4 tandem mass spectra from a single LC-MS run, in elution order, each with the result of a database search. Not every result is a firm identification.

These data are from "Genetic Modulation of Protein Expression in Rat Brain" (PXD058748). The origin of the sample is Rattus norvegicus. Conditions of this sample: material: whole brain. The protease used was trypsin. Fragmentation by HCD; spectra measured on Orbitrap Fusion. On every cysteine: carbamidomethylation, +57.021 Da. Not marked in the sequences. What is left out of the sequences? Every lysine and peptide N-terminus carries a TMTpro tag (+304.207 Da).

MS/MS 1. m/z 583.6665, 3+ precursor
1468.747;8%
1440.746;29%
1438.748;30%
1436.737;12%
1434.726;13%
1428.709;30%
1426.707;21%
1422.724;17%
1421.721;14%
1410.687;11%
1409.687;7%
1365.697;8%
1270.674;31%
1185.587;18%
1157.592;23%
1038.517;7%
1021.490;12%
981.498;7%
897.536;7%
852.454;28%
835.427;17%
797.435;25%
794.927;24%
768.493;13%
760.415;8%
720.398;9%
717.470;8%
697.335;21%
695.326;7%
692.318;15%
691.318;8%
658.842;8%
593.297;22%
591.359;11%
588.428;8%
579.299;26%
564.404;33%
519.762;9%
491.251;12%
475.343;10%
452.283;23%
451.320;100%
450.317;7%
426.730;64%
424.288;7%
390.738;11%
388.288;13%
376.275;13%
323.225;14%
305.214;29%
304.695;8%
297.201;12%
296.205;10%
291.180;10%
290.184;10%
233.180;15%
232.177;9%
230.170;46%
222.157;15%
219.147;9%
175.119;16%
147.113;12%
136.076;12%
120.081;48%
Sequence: FREDEGFIK
Certainty: 0.99
Precursor mass error: +1.3 ppm
Observed mass: 1747.978 Da
Order not shown by the fragments: E3-D4
Peaks accounted for:
| m/z | ion |
|---|---|
| 120.081 | Imm-F |
| 304.695 | b2^2 |
| 305.214 | tag ion |
| 424.288 | a1 |
| 426.730 | b4^2 |
| 451.320 | y1 |
| 452.283 | b1 |
| 491.251 | b5^2 |
| 519.762 | b6^2 |
| 564.404 | y2 |
| 591.359 | b2-17 |
| 593.297 | b7^2 |
| 720.398 | b3-17 |
| 768.493 | y4 |
| 835.427 | b4-17 |
| 852.454 | b4 |
| 897.536 | y5 |
| 981.498 | b5 |
| 1021.490 | b6-17 |
| 1038.517 | b6 |
| 1157.592 | a7 |
| 1185.587 | b7 |

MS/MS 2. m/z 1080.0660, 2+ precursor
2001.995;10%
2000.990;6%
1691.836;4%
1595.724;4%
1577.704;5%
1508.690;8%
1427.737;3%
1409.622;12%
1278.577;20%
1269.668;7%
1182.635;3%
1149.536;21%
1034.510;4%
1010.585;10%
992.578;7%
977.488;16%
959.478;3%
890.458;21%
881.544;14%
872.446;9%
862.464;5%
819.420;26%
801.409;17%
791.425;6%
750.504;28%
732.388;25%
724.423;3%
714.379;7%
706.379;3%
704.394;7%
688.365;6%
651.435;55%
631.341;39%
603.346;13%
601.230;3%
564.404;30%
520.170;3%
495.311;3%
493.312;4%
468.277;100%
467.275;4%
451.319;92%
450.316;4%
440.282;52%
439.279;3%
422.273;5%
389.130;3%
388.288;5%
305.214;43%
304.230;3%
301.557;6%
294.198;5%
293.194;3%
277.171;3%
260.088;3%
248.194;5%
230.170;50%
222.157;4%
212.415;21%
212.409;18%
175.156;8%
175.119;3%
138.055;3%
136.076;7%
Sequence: YYTSASGDEMVSLK
Certainty: 0.99
Precursor mass error: +2.8 ppm
Observed mass: 2158.117 Da
Order not shown by the fragments: none
Peaks accounted for:
| m/z | ion |
|---|---|
| 136.076 | Imm-Y |
| 260.088 | internal SGD |
| 305.214 | tag ion |
| 389.130 | internal SGDE |
| 440.282 | a1 |
| 451.319 | y1 |
| 468.277 | b1 |
| 564.404 | y2 |
| 603.346 | a2 |
| 631.341 | b2 |
| 651.435 | y3 |
| 704.394 | a3 |
| 714.379 | y11^2 |
| 732.388 | b3 |
| 750.504 | y4 |
| 791.425 | a4 |
| 801.409 | b4-18 |
| 819.420 | b4 |
| 862.464 | a5 |
| 872.446 | b5-18 |
| 881.544 | y5 |
| 890.458 | b5 |
| 959.478 | b6-18 |
| 977.488 | b6 |
| 992.578 | y6-18 |
| 1010.585 | y6 |
| 1034.510 | b7 |
| 1149.536 | b8 |
| 1182.635 | y8 |
| 1269.668 | y9 |
| 1278.577 | b9 |
| 1409.622 | b10 |
| 1427.737 | y11 |
| 1508.690 | b11 |
| 1577.704 | b12-18 |
| 1595.724 | b12 |
| 1691.836 | y13 |

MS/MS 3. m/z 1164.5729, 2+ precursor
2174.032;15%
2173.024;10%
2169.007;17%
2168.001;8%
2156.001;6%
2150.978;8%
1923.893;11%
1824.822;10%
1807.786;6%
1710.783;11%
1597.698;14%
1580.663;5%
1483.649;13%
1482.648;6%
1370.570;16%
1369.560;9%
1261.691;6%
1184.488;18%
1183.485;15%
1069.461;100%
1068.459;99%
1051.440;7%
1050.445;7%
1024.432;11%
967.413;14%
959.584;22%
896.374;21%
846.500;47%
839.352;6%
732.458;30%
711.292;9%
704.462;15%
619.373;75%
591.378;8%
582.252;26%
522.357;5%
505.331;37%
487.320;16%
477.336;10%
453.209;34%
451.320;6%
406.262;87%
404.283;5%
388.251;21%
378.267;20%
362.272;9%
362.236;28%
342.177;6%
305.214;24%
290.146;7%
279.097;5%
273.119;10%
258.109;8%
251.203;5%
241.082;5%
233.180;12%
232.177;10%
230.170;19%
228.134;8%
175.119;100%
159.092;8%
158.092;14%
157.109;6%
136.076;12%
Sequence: TVNLNLWDTAGQEEYDR
Certainty: 0.99
Precursor mass error: -1.8 ppm
Taxon: Rattus norvegicus
Observed mass: 2327.131 Da
Order not shown by the fragments: none
Peaks accounted for:
| m/z | ion |
|---|---|
| 136.076 | Imm-Y |
| 157.109 | y1-18 |
| 158.092 | y1-17 |
| 159.092 | Imm-W |
| 175.119 | y1 |
| 228.134 | internal NL |
| 258.109 | internal QE |
| 273.119 | y2-17 |
| 279.097 | internal YD |
| 290.146 | y2 |
| 305.214 | tag ion |
| 342.177 | internal NLN |
| 378.267 | a1 |
| 406.262 | b1 |
| 453.209 | y3 |
| 477.336 | a2 |
| 487.320 | b2-18 |
| 505.331 | b2 |
| 582.252 | y4 |
| 591.378 | a3 |
| 619.373 | b3 |
| 704.462 | a4 |
| 711.292 | y5 |
| 732.458 | b4 |
| 839.352 | y6 |
| 846.500 | b5 |
| 896.374 | y7 |
| 959.584 | b6 |
| 967.413 | y8 |
| 1050.445 | y9-18 |
| 1051.440 | y9-17 |
| 1068.459 | y9 |
| 1069.461 | y9+i |
| 1183.485 | y10 |
| 1184.488 | y10+i |
| 1369.560 | y11 |
| 1482.648 | y12 |

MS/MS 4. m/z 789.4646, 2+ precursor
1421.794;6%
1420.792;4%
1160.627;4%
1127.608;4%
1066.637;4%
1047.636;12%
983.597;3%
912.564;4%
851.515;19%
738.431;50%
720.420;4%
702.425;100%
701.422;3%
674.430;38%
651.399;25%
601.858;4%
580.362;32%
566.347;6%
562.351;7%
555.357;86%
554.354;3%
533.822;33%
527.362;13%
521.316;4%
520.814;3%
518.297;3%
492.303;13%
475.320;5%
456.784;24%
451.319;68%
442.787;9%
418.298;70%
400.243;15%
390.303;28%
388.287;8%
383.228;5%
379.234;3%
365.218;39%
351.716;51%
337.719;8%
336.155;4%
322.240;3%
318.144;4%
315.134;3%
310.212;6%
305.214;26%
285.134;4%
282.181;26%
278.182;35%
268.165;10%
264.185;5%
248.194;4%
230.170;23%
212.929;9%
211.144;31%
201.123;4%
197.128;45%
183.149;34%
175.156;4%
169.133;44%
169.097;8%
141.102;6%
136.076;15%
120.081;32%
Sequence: LGFGSFVDK
Certainty: 0.45
Close rivals: IGFGSFVDK, 0.45
The I/L forms fit the peaks equally well.
Observed mass: 1576.915 Da
Peaks accounted for for the first candidate:
| m/z | ion |
|---|---|
| 120.081 | Imm-F |
| 305.214 | tag ion |
| 390.303 | a1 |
| 418.298 | b1 |
| 451.319 | y1 |
| 475.320 | b2 |
| 566.347 | y2 |
| 1127.608 | b8 |
| 1160.627 | y8 |
Probable co-eluting peptide: IHFPLATYAPVISAEK (3+, m/z 789.13): b2 555.357, y2 580.362, y3 651.399, b3 702.425, y4 738.431, y5 851.515, b5 912.564, b6 983.597, y7 1047.636